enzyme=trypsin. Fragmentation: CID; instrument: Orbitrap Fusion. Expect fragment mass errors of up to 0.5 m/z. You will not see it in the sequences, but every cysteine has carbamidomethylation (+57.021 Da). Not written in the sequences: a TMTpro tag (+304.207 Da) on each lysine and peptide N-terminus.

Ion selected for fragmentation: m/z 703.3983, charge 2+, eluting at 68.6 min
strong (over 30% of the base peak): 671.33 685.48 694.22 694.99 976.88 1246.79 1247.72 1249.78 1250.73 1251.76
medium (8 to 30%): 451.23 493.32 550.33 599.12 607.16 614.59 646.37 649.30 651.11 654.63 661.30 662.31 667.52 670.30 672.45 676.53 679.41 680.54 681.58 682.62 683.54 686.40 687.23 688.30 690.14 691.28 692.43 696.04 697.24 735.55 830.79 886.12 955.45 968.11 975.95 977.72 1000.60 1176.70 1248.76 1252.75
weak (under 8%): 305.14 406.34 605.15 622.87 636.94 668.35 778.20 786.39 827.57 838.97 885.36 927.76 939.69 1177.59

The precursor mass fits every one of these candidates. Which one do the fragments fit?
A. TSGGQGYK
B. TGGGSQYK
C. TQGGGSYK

Option A.

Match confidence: 0.99
What each peak is: b1+ at 406.34, y1+ at 451.23, b2+ at 493.32, b3+ at 550.33, b4+ at 607.16, y3+ at 671.33, y3+ isotope at 672.45, prec-H2O++ at 694.22, b5+ at 735.55, b7+ at 955.45, y7+ at 1000.60